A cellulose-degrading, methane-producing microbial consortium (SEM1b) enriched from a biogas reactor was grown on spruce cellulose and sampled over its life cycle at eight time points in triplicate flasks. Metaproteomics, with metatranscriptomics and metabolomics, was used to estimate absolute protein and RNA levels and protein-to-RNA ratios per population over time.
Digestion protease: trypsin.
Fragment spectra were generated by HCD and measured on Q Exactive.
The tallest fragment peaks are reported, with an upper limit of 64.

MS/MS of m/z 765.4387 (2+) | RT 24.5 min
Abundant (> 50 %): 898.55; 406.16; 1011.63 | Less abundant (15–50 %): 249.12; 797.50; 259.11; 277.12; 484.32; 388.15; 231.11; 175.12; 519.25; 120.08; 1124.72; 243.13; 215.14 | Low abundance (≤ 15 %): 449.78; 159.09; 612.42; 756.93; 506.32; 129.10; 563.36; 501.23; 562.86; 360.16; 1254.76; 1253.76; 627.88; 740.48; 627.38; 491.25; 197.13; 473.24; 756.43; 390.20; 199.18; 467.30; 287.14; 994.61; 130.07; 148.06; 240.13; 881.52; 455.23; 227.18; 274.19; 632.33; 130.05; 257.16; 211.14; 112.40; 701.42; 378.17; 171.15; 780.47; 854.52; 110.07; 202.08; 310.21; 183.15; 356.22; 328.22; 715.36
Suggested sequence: EFEIITGQKPLVR (99%)
Mods: none
Elemental formula: C70H116N18O20
Mass error: +1.0 ppm
Matched intensity: 88%
Bonds covered: 10 of 12
Protein match: Large ribosomal subunit protein uL5 (rplE, B5Y976)
Taxon: Coprothermobacter proteolyticus
Neutral mass: 1528.863 Da
Peak assignments: 898.55 [y8] | 406.16 [b3] | 1011.63 [y9] | 249.12 [a2] | 797.50 [y7] | 259.11 [b2-H2O] | 277.12 [b2] | 484.32 [y4] | 388.15 [b3-H2O] | 175.12 [y1] | 519.25 [b4] | 120.08 [F immonium] | 1124.72 [y10] | 243.13 [int. EI] | 215.14 [int. IT] | 449.78 [y8++] | 612.42 [y5] | 756.93 [precursor-H2O++ isotope] | 506.32 [y9++] | 563.36 [y10++ isotope] | 501.23 [b4-H2O] | 562.86 [y10++] | 1254.76 [y11 isotope] | 1253.76 [y11] | 627.88 [y11++ isotope] | 740.48 [y6] | 627.38 [y11++] | 491.25 [a4] | 197.13 [int. IT-H2O] | 756.43 [precursor-H2O++] | 390.20 [int. FEI] | 199.18 [int. II-CO] | 467.30 [y4-NH3] | 287.14 [int. TGQ] | 994.61 [y9-NH3] | 881.52 [y8-NH3] | 227.18 [int. II] | 274.19 [y2] | 632.33 [b5] | 257.16 [y2-NH3] | 211.14 [int. PL] | 378.17 [a3] | 780.47 [y7-NH3] | 310.21 [int. PLV] | 183.15 [int. PL-CO] | 356.22 [int. EII] | 328.22 [int. IIT] | 715.36 [b6-H2O]